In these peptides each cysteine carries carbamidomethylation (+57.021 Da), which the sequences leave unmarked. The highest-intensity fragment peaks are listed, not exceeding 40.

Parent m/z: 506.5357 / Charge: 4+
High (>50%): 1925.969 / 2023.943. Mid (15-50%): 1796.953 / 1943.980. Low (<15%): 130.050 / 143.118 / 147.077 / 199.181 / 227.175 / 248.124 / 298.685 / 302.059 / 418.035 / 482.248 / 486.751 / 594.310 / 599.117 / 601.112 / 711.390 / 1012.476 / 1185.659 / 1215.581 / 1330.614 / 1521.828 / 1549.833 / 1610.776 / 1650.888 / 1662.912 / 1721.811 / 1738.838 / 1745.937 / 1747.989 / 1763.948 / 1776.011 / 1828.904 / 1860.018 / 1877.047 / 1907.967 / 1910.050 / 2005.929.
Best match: LLAQRGKKSDWKHNITQ
Confidence: highly likely
Runners-up: none in contention
PTMs: none | Chemical formula: C89H147N29O25 | Calculated monoisotopic mass: 2022.1123 Da | Mass error: +0.7 ppm | Share of listed intensity explained: 24% | Cleavages seen: 5 of 16 | Source protein: Gastric inhibitory polypeptide (Gip, P48756) | Stretches of unproven order: A3-N14
Peak identities:
130.050,y1-NH3
147.077,y1
199.181,a2
227.175,b2
248.124,y2
1662.912,b14
1747.989,a15
1776.011,b15
1796.953,y15
1860.018,b16-NH3
1877.047,b16
1910.050,y16

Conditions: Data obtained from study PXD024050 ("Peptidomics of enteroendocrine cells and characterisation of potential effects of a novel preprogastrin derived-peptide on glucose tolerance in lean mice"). Organism of origin: Mus musculus. Take into account that no protease digestion was applied to these peptides. Source instrument: Q Exactive.